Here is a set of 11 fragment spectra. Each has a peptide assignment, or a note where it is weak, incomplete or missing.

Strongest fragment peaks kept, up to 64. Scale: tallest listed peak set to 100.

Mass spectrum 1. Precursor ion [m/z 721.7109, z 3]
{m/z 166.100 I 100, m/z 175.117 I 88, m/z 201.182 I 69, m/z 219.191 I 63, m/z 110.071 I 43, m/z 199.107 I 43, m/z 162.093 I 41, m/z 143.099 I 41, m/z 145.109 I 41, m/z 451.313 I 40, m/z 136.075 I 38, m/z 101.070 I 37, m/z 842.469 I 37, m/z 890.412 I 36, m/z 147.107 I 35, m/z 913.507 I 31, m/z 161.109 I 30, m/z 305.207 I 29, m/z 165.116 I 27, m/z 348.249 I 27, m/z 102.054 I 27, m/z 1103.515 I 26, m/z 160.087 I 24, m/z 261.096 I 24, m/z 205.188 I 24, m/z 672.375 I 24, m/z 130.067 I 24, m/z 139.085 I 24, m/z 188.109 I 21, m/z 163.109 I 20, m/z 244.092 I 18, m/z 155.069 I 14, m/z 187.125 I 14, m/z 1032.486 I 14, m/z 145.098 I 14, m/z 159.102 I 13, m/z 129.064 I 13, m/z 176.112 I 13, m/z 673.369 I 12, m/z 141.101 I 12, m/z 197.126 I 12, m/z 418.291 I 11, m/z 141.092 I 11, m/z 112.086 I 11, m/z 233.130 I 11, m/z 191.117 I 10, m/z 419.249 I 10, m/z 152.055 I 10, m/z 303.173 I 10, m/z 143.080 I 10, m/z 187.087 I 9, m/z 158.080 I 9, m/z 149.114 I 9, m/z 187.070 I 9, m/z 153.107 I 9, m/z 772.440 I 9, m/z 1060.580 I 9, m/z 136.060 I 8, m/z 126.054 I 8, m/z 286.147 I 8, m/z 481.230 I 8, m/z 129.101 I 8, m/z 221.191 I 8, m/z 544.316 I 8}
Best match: [iTRAQ8plex]-NNNAGDAAAFAAVQQIQR
Confidence: very high
Other contenders: nothing close
Formula: C84[13C]7H147N30[15N]O30 | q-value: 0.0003 | From protein: Homocysteine-induced endoplasmic reticulum protein, isoform A (Herp, Q9VLW9) | Observed mass: 2162.111 Da
Assignments:
101.070 imm(Q)
112.086 imm(R-NH3)
175.117 y1
286.147 y2-NH3
303.173 y2
305.207 tag ion
419.249 b1
544.316 y4
672.375 y5
842.469 y7
890.412 b6
913.507 y8
1032.486 b8
1060.580 y9
1103.515 b9

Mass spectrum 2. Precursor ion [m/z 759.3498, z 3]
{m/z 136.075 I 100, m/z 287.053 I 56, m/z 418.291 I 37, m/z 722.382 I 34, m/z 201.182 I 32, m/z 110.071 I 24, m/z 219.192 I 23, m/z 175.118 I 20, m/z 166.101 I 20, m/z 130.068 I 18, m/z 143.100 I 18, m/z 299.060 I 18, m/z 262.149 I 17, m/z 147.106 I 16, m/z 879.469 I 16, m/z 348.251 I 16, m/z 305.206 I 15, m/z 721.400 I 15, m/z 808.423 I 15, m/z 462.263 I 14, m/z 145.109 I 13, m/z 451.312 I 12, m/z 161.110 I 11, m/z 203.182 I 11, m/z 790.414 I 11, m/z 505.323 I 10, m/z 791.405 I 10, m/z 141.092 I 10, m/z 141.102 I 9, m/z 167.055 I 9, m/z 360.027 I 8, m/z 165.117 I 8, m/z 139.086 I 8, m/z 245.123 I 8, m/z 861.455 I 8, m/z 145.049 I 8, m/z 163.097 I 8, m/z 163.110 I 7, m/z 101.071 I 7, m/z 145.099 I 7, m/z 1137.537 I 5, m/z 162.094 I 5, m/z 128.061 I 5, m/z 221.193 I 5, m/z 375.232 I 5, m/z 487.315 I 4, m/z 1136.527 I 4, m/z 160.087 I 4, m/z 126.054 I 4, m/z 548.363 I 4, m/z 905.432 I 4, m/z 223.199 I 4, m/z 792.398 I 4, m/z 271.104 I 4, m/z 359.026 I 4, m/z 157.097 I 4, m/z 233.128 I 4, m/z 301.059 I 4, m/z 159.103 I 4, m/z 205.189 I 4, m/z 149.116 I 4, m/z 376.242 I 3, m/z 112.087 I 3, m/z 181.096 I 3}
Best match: [iTRAQ8plex]-LSTDSAYGSSNS[Phospho]PYSLSR
Confidence: very high
Other contenders: nothing close
Formula: C86[13C]7H147N25[15N]O38P | Observed mass: 2275.028 Da
Assignments:
112.087 imm(R-NH3)
136.075 imm(Y)
175.118 y1
245.123 y2-NH3
262.149 y2
375.232 y3
418.291 b1
462.263 y4
487.315 b2-H2O
505.323 b2
721.400 b4
722.382 y6
790.414 b5-H2O
791.405 y7-H3PO4
808.423 b5
861.455 b6-H2O
879.469 b6
905.432 y8-H3PO4
1136.527 y11-H3PO4
1137.537 y11-H3PO4 isotope

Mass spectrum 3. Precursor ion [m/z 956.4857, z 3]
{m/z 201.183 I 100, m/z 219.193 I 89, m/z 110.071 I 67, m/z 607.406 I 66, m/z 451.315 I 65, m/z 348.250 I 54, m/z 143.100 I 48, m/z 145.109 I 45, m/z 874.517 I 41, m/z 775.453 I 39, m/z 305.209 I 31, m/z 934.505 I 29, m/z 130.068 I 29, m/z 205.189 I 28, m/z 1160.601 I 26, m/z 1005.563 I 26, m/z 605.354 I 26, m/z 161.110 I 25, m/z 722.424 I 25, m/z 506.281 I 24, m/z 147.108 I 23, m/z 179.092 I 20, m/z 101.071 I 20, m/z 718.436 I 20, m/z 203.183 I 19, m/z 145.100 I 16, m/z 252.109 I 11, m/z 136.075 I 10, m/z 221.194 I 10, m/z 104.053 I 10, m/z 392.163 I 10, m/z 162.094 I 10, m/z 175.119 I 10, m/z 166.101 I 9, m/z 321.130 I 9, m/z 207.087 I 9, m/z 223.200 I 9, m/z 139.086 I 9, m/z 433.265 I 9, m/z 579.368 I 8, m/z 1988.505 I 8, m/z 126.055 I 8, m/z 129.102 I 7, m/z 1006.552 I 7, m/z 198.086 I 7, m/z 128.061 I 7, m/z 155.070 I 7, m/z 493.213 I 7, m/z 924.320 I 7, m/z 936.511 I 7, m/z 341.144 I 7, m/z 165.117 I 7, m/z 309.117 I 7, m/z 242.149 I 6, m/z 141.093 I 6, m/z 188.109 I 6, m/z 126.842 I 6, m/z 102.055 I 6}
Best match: [iTRAQ8plex]-GGSVIGVMITAS[Phospho]HNPEPDNGVK[iTRAQ8plex]
Confidence: low
Other contenders: [iTRAQ8plex]-GGSVIGVMIT[Phospho]ASHNPEPDNGVK[iTRAQ8plex] - very low
Same sequence; the site is what is uncertain.
From protein: Phosphoacetylglucosamine mutase (nst, Q9VTZ4) | Observed mass: 2866.435 Da
Assignments, assuming the first:
102.055 imm(E)
104.053 imm(M)
110.071 imm(H)
305.209 tag ion
341.144 internal NPE
451.315 y1
506.281 b3
605.354 b4
607.406 y3
718.436 b5
775.453 b6
874.517 b7
1005.563 b8

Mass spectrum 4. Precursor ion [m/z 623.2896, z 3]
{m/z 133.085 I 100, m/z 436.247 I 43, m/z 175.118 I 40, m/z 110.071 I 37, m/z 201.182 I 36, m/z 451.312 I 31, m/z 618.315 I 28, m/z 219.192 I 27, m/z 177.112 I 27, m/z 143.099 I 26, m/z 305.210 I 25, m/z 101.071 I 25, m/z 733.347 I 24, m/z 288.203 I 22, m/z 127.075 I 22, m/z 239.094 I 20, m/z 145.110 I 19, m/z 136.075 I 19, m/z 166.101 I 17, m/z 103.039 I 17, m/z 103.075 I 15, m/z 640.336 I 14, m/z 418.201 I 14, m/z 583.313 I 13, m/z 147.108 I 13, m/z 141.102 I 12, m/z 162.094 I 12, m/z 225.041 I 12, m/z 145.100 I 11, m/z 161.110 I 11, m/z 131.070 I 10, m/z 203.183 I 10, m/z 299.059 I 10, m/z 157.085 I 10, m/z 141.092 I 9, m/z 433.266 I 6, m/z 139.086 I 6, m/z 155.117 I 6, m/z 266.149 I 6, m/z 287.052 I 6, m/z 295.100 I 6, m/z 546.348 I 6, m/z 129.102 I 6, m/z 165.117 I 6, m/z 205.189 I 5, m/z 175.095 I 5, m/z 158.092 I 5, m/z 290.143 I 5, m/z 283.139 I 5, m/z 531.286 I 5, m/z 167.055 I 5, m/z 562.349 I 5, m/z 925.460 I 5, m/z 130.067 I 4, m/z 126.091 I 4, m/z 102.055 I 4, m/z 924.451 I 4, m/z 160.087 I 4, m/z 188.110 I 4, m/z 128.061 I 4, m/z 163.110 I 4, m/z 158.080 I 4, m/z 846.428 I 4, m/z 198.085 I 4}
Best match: [iTRAQ8plex]-MFGS[Phospho]QSLDSLQDR
Confidence: low
Other contenders: [iTRAQ8plex]-MFGSQS[Phospho]LDSLQDR - low
Same sequence; the site is what is uncertain.
From protein: GTPase-activating protein RacGAP84C (RacGAP84C, P40809) | Observed mass: 1866.847 Da
Assignments, assuming the first:
101.071 imm(Q)
158.092 y1-NH3
175.118 y1
266.149 y4++
290.143 y2
305.210 tag ion
418.201 y3
436.247 b1
531.286 y4
583.313 b2
618.315 y5
640.336 b3
733.347 y6
846.428 y7
924.451 b6-H3PO4
925.460 b6-H3PO4 isotope

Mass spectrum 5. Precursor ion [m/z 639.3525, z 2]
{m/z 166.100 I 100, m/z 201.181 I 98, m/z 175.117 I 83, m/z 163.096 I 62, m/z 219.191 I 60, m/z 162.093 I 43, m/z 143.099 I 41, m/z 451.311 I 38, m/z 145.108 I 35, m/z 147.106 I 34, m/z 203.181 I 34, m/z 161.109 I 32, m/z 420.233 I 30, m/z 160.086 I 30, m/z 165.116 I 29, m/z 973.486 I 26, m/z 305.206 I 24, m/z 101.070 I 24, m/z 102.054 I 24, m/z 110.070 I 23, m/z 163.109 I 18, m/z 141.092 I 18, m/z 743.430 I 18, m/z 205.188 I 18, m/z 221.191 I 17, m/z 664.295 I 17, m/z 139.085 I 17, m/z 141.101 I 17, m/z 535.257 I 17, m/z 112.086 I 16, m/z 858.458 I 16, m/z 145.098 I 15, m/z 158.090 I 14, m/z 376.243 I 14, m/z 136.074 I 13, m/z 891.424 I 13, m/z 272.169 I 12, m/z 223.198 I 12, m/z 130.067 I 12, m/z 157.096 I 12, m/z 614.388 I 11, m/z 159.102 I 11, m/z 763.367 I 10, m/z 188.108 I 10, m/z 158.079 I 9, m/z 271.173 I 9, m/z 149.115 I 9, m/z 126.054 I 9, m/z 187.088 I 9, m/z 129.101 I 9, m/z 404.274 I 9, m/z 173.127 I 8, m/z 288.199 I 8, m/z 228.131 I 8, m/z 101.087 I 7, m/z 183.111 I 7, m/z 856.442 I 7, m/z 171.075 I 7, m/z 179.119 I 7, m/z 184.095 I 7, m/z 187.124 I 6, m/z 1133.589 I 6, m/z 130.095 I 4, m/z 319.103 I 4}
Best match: [iTRAQ8plex]-DDEVQVIR
Confidence: very high
Other contenders: nothing close
Formula: C47[13C]7H92N15[15N]O19 | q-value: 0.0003 | From protein: GEO07453p1 (RpL26, Q9VVU2) | Observed mass: 1276.690 Da
Assignments:
101.070 imm(Q)
102.054 imm(E)
112.086 imm(R-NH3)
158.090 y1-NH3
175.117 y1
271.173 y2-NH3
288.199 y2
305.206 tag ion
420.233 b1
535.257 b2
614.388 y5
664.295 b3
743.430 y6
763.367 b4
858.458 y7
891.424 b5

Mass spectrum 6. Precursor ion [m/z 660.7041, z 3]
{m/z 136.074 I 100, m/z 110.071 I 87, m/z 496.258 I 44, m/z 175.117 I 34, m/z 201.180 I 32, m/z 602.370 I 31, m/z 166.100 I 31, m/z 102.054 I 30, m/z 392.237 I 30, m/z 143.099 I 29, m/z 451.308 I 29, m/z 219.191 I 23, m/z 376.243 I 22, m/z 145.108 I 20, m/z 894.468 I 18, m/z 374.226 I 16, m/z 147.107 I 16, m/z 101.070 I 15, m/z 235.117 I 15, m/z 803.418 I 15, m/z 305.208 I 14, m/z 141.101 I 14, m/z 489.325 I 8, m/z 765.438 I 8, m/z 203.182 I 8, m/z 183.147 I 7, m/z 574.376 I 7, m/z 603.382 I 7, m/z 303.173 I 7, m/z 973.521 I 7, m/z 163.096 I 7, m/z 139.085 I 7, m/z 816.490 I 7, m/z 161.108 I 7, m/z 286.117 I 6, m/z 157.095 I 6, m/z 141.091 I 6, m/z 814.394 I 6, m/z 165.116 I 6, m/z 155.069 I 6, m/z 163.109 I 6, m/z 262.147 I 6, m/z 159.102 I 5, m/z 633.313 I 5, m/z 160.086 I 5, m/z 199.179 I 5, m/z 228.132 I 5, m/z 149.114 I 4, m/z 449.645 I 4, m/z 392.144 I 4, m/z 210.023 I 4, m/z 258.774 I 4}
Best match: [iTRAQ8plex]-SPIYELGLGLHPHSR
Confidence: very high
Other contenders: nothing close
Formula: C83[13C]7H142N25[15N]O24 | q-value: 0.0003 | From protein: Heat shock protein 26 (Hsp26, P02517) | Observed mass: 1979.090 Da
Assignments:
102.054 imm(E)
110.071 imm(H)
136.074 imm(Y)
175.117 y1
228.132 internal GLG
235.117 internal HP
262.147 y2
305.208 tag ion
392.237 b1
496.258 y4
574.376 a3
602.370 b3
633.313 y5
765.438 b4
803.418 y7
894.468 b5
973.521 y9

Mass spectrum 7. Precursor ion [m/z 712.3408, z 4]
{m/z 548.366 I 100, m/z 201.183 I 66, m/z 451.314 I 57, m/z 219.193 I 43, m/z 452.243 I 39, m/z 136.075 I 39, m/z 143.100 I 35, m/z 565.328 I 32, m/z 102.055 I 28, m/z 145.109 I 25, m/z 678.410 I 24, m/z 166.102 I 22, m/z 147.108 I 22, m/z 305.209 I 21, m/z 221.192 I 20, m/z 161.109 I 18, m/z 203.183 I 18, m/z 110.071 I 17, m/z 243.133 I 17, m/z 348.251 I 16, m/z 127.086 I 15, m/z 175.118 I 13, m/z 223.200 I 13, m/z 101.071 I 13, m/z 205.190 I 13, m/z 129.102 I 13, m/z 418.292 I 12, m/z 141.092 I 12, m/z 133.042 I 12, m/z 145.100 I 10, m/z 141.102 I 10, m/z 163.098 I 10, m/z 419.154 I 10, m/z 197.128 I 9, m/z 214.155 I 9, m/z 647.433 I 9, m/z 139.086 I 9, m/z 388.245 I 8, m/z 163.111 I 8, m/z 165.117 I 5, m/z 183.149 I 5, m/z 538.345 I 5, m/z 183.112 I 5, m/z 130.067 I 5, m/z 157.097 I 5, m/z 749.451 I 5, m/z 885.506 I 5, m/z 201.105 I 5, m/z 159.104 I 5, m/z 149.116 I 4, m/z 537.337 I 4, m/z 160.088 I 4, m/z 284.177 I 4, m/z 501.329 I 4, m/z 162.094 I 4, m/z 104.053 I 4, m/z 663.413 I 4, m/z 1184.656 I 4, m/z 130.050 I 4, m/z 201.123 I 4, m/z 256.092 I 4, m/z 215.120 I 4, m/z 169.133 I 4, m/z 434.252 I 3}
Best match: [iTRAQ8plex]-M[Oxidation]LLANDTDSC[Carbamidomethyl]Y[Phospho]SGELEVPK[iTRAQ8plex]
Confidence: very low
Other contenders: [iTRAQ8plex]-M[Oxidation]LLANDTDSC[Carbamidomethyl]YS[Phospho]GELEVPK[iTRAQ8plex] - very low; [iTRAQ8plex]-M[Oxidation]LLANDTDS[Phospho]C[Carbamidomethyl]YSGELEVPK[iTRAQ8plex] - very low; [iTRAQ8plex]-M[Oxidation]LLANDT[Phospho]DSC[Carbamidomethyl]YSGELEVPK[iTRAQ8plex] - very low
Same sequence; the site is what is uncertain.
From protein: Uncharacterized protein, isoform B (Dmel\CG8136, Q9VHM8) | Observed mass: 2845.334 Da
Assignments, assuming the first:
102.055 imm(E)
104.053 imm(M)
133.042 imm(C(cam))
136.075 imm(Y)
305.209 tag ion
451.314 y1
452.243 b1
501.329 b2-CH4SO
537.337 a2
548.366 y2
565.328 b2
647.433 y3
678.410 b3
749.451 b4

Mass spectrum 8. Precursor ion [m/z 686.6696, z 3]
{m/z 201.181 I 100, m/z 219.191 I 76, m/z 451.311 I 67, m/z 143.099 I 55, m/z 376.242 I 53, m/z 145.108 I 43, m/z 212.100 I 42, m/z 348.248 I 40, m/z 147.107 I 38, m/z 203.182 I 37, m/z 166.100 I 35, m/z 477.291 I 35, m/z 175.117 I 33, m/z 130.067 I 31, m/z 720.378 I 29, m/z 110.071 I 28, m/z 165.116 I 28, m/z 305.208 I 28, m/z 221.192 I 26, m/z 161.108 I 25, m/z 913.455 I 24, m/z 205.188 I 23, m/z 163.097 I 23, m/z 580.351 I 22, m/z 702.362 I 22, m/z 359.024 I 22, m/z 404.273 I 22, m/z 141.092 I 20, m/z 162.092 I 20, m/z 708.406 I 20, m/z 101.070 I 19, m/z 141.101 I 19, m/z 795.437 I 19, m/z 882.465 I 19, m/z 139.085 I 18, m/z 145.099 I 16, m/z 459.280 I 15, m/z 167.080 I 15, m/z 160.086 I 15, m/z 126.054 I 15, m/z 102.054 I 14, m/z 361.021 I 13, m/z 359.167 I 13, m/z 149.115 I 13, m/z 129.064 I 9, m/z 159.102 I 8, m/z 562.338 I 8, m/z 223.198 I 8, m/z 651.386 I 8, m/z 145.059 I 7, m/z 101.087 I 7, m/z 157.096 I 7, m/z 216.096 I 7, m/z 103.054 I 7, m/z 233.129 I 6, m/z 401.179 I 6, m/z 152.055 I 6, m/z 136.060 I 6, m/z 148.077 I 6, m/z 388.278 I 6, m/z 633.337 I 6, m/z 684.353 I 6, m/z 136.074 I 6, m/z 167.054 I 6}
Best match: [iTRAQ8plex]-ATSSS[Phospho]PNFSSGAEK[iTRAQ8plex]
Confidence: low
Other contenders: [iTRAQ8plex]-ATSS[Phospho]SPNFSSGAEK[iTRAQ8plex] - very low; [iTRAQ8plex]-ATS[Phospho]SSPNFSSGAEK[iTRAQ8plex] - very low
Same sequence; the site is what is uncertain.
Observed mass: 2056.987 Da
Assignments, assuming the first:
102.054 imm(E)
305.208 tag ion
348.248 a1
376.242 b1
451.311 y1
459.280 b2-H2O
477.291 b2
562.338 y2-H2O
580.351 y2
633.337 b4-H2O
651.386 y3
708.406 y4
795.437 y5
882.465 y6

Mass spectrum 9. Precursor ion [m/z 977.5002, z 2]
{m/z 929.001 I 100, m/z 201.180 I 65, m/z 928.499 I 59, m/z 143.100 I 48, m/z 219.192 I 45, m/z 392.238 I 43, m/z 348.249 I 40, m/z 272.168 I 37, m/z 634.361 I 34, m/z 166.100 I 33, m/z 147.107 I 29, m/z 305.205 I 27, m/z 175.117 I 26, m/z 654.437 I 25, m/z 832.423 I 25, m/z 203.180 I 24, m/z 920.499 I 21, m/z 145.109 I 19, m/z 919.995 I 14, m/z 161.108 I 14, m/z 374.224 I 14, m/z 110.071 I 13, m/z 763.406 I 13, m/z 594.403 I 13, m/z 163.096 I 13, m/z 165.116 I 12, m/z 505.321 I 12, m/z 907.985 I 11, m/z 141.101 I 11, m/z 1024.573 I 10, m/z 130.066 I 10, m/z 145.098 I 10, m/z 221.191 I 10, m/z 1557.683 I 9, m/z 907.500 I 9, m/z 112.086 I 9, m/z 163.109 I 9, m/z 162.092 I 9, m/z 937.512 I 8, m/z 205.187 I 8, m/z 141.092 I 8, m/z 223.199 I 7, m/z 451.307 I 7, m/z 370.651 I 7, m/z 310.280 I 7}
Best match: [iTRAQ8plex]-SLEES[Phospho]PSADLLRPR
Confidence: high
Other contenders: nothing close
Formula: C73[13C]7H137N23[15N]O30P | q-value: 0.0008 | From protein: LD15904p (pzg, Q9VP57) | Observed mass: 1952.986 Da
Assignments:
112.086 imm(R-NH3)
175.117 y1
272.168 y2
392.238 b1
505.321 b2
634.361 b3
654.437 y5
763.406 b4
832.423 b5-H3PO4
928.499 prec-H3PO4++
929.001 prec-H3PO4++ isotope
1024.573 y9

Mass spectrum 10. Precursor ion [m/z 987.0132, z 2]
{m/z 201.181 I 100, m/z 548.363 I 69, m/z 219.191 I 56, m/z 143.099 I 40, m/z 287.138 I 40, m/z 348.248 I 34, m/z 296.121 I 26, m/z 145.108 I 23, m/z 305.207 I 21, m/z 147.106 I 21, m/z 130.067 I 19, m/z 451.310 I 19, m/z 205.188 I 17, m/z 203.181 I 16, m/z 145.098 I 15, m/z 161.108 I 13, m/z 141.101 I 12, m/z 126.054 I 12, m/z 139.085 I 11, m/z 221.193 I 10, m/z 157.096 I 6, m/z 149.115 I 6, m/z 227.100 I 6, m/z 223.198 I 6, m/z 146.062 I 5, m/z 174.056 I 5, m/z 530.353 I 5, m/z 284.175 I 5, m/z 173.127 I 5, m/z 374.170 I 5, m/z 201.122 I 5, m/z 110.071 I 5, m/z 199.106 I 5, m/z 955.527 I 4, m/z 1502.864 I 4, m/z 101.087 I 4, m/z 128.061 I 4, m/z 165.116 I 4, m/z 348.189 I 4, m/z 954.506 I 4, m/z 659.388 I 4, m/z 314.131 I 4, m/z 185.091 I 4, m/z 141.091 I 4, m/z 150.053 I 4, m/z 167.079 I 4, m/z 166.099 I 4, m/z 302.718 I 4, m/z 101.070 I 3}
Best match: [Acetyl]-MLSPES[Phospho]PEK[iTRAQ8plex]PK[iTRAQ8plex]
Confidence: very high
Other contenders: nothing close
Formula: C70[13C]14H142N19[15N]2O28PS | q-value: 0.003 | Observed mass: 1972.012 Da
Assignments:
146.062 a1
174.056 b1
287.138 b2
296.121 internal SPE-H2O
305.207 tag ion
314.131 internal SPE
374.170 b3
451.310 y1
530.353 y2-H2O
548.363 y2

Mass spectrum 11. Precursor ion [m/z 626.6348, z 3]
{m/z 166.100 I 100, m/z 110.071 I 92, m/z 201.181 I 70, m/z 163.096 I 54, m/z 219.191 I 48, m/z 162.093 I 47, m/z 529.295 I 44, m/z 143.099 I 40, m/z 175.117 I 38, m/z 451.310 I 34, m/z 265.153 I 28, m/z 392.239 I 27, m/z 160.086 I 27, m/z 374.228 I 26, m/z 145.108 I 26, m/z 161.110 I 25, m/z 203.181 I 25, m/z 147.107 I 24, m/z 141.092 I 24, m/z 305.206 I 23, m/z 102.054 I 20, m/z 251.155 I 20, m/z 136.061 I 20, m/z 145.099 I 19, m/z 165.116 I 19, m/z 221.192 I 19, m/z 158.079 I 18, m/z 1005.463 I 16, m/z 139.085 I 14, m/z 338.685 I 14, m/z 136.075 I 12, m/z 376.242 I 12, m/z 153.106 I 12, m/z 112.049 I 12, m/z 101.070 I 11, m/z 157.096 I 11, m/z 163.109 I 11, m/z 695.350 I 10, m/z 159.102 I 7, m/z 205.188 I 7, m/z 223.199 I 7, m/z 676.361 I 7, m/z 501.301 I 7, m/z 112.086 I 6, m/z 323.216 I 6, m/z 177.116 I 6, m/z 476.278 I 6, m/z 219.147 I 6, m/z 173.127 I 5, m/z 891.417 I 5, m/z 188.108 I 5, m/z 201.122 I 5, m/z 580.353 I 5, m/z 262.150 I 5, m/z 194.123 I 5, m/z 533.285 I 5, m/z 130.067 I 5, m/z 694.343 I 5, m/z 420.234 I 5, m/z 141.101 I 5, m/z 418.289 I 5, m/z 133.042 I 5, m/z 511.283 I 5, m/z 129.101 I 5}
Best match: [iTRAQ8plex]-SHFVNQS[Phospho]SMTLSR
Confidence: high
Other contenders: [iTRAQ8plex]-SHFVNQSS[Phospho]MTLSR - very low
Same sequence; the site is what is uncertain.
Formula: C69[13C]7H125N23[15N]O27PS | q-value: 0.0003 | Observed mass: 1876.883 Da
Assignments, assuming the first:
101.070 imm(Q)
110.071 imm(H)
112.086 imm(R-NH3)
175.117 y1
262.150 y2
265.153 b2++
305.206 tag ion
338.685 b3++
392.239 b1
476.278 y4
501.301 a2
511.283 b2-H2O
529.295 b2
676.361 b3
694.343 y6
891.417 y8-H3PO4
1005.463 y9-H3PO4

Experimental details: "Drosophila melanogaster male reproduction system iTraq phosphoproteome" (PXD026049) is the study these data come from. Sample source (organism): Drosophila melanogaster. Male reproductive systems (testis, accessory gland, ejaculatory duct and bulb) dissected; proteins extracted, digested, iTRAQ-labelled, phosphopeptides enriched with TiO2; LC-MS/MS on Q Exactive HF. The sample: material: male reproductive system (testis, accessory gland, ejaculatory duct, ejaculatory bulb); extract: TiO2 phosphopeptide enrichment; mixed conditions: Wolbachia wMel-infected and uninfected males, 3 replicates each. The peptides result from digestion with trypsin. These are HCD spectra acquired on Q Exactive HF.